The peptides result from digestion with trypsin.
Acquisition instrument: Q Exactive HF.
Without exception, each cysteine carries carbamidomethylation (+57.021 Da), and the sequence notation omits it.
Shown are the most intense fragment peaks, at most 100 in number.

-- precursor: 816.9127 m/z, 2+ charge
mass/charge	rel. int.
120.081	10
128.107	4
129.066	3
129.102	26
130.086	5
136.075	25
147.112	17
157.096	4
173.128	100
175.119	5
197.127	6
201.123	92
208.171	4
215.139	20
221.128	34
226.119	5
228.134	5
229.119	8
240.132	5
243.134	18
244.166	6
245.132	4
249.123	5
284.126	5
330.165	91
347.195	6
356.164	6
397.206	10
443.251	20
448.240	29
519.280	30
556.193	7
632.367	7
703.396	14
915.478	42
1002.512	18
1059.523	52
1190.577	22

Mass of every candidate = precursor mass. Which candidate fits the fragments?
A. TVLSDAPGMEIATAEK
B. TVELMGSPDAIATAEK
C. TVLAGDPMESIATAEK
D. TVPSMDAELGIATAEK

Candidate B.

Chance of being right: 99%
Fragment ions: 147.112 y1, 347.195 y3, 448.240 y4, 519.280 y5, 632.367 y6, 703.396 y7, 915.478 y9, 1002.512 y10, 1059.523 y11, 1190.577 y12, 201.123 b2, 330.165 b3, 443.251 b4, 129.102 y1-H2O, 130.086 y1-NH3, 173.128 a2, 215.139 internal EL-CO, 229.119 internal VE, 243.134 internal EL, 245.132 internal LM, 284.126 internal PDA, 397.206 internal PDAI